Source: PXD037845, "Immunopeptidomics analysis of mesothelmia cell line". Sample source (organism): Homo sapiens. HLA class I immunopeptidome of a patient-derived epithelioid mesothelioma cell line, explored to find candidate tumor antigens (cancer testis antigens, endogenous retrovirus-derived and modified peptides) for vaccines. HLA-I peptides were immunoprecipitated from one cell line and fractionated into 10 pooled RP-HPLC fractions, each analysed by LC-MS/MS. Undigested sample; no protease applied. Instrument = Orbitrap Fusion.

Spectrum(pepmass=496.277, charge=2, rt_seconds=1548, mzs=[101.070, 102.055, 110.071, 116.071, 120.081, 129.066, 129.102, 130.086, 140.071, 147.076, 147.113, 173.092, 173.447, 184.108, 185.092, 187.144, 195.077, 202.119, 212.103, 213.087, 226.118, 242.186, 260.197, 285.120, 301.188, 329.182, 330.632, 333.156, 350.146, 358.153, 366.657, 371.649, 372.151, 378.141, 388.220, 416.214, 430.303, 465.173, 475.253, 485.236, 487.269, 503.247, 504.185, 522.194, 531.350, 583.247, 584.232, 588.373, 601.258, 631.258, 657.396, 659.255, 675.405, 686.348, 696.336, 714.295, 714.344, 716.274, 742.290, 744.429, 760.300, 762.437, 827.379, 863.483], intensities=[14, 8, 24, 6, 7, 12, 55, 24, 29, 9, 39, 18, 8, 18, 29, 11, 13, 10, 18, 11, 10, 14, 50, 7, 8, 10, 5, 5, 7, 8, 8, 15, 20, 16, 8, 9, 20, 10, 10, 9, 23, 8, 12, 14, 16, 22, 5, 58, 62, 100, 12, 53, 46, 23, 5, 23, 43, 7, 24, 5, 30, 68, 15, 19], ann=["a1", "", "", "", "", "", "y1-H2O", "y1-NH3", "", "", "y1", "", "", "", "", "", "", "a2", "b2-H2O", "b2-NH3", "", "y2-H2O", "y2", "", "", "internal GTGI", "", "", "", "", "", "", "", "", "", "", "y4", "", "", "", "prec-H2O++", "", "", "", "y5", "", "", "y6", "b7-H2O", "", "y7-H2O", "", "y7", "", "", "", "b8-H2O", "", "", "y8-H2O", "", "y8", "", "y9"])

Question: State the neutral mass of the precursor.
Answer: 990.539 Da. Working: subtract the proton mass 1.00728 from the m/z, then multiply by 2.

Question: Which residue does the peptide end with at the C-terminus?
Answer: K = lysine.

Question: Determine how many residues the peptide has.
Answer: The peptide is 10 residues long.

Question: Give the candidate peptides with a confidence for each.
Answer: QTSSGTGILK
ID confidence: very strong, 99%